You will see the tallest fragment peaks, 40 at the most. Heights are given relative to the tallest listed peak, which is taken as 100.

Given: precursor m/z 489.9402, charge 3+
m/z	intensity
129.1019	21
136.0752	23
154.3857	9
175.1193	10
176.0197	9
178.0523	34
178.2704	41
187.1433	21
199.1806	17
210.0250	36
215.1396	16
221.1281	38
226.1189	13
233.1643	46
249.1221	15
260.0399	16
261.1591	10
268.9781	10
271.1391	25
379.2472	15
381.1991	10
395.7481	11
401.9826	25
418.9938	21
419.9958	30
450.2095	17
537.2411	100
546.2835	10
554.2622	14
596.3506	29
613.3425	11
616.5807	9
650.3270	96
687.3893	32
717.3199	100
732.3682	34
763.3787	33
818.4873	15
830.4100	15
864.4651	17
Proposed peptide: KIHPQTIISGW[Dioxidation]R
Est. probability: 0.90
Mods: dioxidation on W11
Precursor mass error: -0.4 ppm
Share of listed intensity explained: 29%
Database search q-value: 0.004
Organism: Mus musculus
Order not shown by the fragments: K1-H3, P4-Q5, T6-I7, G10-W11
Identified fragments:
129.1019	21	unknown
136.0752	23	unknown
154.3857	9	unknown
175.1193	10	y1
176.0197	9	unknown
178.0523	34	unknown
178.2704	41	unknown
187.1433	21	unknown
199.1806	17	unknown
210.0250	36	unknown
215.1396	16	unknown
221.1281	38	unknown
226.1189	13	unknown
233.1643	46	unknown
249.1221	15	unknown
260.0399	16	unknown
261.1591	10	unknown
268.9781	10	unknown
271.1391	25	unknown
379.2472	15	b3
381.1991	10	unknown
395.7481	11	unknown
401.9826	25	unknown
418.9938	21	unknown
419.9958	30	unknown
450.2095	17	y3
537.2411	100	y4
546.2835	10	unknown
554.2622	14	unknown
596.3506	29	unknown
613.3425	11	unknown
616.5807	9	unknown
650.3270	96	y5
687.3893	32	b6-H2O
717.3199	100	unknown
732.3682	34	unknown
763.3787	33	unknown
818.4873	15	b7
830.4100	15	unknown
864.4651	17	y7

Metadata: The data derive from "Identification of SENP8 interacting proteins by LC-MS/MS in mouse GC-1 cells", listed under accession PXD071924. Organism(s): Mus musculus. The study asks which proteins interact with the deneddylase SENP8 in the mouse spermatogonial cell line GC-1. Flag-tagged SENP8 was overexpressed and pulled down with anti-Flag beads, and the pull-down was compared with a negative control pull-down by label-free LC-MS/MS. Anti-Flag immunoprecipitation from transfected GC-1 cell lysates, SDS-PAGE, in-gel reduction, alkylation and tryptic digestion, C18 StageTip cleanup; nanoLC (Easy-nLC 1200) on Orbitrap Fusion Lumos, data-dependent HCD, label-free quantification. Experimental condition: strain: GC-1 spermatogonial cell line; material: cell lysate; genotype: Flag-SENP8 overexpression; extract: anti-Flag immunoprecipitation, in-gel digest. Protease for the digest: trypsin. Tandem mass spectra were obtained on Orbitrap Fusion Lumos. Multiply charged fragments may be listed at their singly charged m/z, since the data were charge-deconvoluted.